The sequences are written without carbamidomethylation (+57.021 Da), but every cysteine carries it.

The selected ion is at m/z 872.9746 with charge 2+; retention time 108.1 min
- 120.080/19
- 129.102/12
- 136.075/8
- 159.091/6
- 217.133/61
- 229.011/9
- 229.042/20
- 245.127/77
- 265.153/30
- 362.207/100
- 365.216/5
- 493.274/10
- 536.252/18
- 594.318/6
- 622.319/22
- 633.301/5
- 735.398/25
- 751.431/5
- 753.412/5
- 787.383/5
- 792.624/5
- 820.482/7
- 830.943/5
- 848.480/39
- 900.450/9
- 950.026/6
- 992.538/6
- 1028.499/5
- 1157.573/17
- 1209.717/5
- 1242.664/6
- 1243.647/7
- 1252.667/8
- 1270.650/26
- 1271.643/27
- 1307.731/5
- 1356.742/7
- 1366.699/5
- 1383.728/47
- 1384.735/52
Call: KEFMPPGLQELIPFV, high
PTMs: none; Monoisotopic mass: 1743.9270 Da; Mass error: +4.4 ppm; Intensity explained: 54%; Bond coverage: 8 of 14; Taxon: Homo sapiens; Measured neutral mass: 1743.935 Da
Labelled peaks: 120.080 imm(F), 265.153 y2, 362.207 y3, 365.216 int PPGL, 493.274 int PPGLQ, 536.252 b4, 622.319 int PPGLQE, 633.301 b5, 787.383 b7, 900.450 b8, 1157.573 b10, 1270.650 b11, 1271.643 b11 iso1, 1366.699 b12-NH3, 1383.728 b12, 1384.735 b12 iso1

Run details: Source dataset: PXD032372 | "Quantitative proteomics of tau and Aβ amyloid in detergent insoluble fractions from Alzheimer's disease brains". This one is from Homo sapiens. Conditions of this sample: material: frontal cortex; clinical group: Alzheimer's disease. The protein sample was treated with Lys-N for digestion. MS instrument: Orbitrap Eclipse | fragmentation: HCD.